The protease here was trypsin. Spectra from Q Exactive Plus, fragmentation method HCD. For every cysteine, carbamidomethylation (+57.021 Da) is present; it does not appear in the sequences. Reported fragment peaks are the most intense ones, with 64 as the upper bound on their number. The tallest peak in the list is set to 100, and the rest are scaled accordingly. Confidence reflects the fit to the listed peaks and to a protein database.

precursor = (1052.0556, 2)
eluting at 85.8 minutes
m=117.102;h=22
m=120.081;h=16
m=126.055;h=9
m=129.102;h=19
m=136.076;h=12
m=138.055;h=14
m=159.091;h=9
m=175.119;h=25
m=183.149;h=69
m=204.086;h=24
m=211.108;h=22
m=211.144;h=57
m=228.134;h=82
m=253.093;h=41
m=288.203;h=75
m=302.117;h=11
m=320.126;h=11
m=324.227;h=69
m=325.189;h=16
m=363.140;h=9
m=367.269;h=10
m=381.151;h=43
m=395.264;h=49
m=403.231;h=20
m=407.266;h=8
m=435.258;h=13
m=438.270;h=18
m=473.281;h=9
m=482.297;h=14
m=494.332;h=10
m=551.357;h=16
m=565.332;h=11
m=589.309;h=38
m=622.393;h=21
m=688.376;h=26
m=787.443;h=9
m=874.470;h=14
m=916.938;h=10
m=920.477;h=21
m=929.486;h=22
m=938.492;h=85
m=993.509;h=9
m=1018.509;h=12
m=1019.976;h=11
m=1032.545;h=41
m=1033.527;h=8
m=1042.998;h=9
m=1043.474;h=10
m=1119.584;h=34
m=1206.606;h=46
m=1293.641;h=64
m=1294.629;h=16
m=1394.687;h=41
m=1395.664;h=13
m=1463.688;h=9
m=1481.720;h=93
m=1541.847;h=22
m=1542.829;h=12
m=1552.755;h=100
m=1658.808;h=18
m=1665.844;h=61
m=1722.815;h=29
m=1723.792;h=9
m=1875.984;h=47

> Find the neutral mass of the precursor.
The expression (m/z − 1.00728) × 2 evaluates to 2102.097 Da.

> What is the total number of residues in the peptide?
Residues: 20.

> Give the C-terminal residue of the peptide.
R, arginine.

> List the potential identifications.
#1 VQPILASTSSSGTSVVWDLR (very high)

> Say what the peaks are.
175.119	y1
288.203	y2
403.231	y3
589.309	y4
688.376	y5
787.443	y6
874.470	y7
1032.545	y9
1119.584	y10
1206.606	y11
1293.641	y12
1394.687	y13
1481.720	y14
1552.755	y15
1665.844	y16
1875.984	y18
938.492	y18(2+)
228.134	b2
325.189	b3
438.270	b4
551.357	b5
622.393	b6
929.486	y18-H2O(2+)
993.509	y19-H2O(2+)
211.108	b2-NH3
183.149	PI-CO internal
211.144	PI internal
324.227	PIL internal
395.264	PILA internal
482.297	PILAS internal
159.091	imm(W)

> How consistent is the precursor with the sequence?
-2.0 ppm, based on a calculated m/z of 1052.0577.

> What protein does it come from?
Sec16 Sec23-binding domain-containing protein (AXG93_4259s1040, A0A176WS05), residues 184 to 203 (shared; other genes: 1).

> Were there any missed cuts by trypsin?
The peptide contains none.

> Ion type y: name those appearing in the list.
y1, y2, y3, y4, y5, y6, y7, y9, y10, y11, y12, y13, y14, y15, y16 and y18.